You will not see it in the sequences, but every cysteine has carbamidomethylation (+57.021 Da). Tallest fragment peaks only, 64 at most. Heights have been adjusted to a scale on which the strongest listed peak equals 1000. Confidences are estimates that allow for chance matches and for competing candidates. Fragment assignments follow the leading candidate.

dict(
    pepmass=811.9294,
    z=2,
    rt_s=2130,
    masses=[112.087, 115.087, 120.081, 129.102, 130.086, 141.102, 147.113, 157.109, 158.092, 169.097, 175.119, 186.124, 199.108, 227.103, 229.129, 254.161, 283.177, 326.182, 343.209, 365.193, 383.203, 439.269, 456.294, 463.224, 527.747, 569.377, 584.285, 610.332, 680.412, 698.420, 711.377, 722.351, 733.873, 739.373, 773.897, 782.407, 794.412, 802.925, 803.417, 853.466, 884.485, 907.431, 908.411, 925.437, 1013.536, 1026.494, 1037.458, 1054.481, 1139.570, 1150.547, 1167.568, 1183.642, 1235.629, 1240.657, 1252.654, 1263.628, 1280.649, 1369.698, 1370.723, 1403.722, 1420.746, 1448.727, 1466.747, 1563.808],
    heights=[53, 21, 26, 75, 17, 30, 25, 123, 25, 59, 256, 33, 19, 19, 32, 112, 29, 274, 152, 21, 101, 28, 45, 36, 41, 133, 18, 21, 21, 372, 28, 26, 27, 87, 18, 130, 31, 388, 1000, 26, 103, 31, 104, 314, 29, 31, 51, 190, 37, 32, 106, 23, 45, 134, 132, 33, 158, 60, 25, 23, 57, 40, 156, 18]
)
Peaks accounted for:
y(1) 175.119
y(3) 343.209
y(4) 456.294
y(5) 569.377
y(6) 698.420
y(8) 884.485
y(9) 1013.536
y(11) 1183.642
y(12) 1240.657
y(13) 1369.698
y(14) 1466.747
y(14)²⁺ 733.873
b(2) 254.161
b(3) 383.203
b(6) 610.332
b(7) 739.373
b(9) 925.437
b(9)²⁺ 463.224
b(10) 1054.481
b(10)²⁺ 527.747
b(11) 1167.568
b(11)²⁺ 584.285
b(12) 1280.649
b(14) 1448.727
y(1)-H2O 157.109
y(1)-NH3 158.092
y(2)-NH3 229.129
y(3)-NH3 326.182
y(4)-NH3 439.269
y(6)-H2O 680.412
b(3)-H2O 365.193
b(7)-NH3 722.351
b(9)-H2O 907.431
b(9)-NH3 908.411
b(10)-NH3 1037.458
b(11)-NH3 1150.547
b(12)-NH3 1263.628
a(7) 711.377
a(11) 1139.570
a(12) 1252.654
a(14) 1420.746
prec-H2O²⁺ 802.925
prec-NH3²⁺ 803.417
internal-PA-CO 141.102
internal-PA 169.097
internal-PE-CO 199.108
internal-PE 227.103
Imm-R-NH3 112.087
Suggested sequence: RPEGGLEADELLPAR - 99%
Molecular formula: C69H115N21O24
Calculated mass: 1621.8424 Da
Error: +1.1 ppm
Bond coverage: 11 of 14
Residues the ladder does not order: G5-L6, A8-D9, P13-A14

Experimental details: Recorded for this sample: run type: standard. Fragmentation by HCD. These are synthetic peptides, not a digest.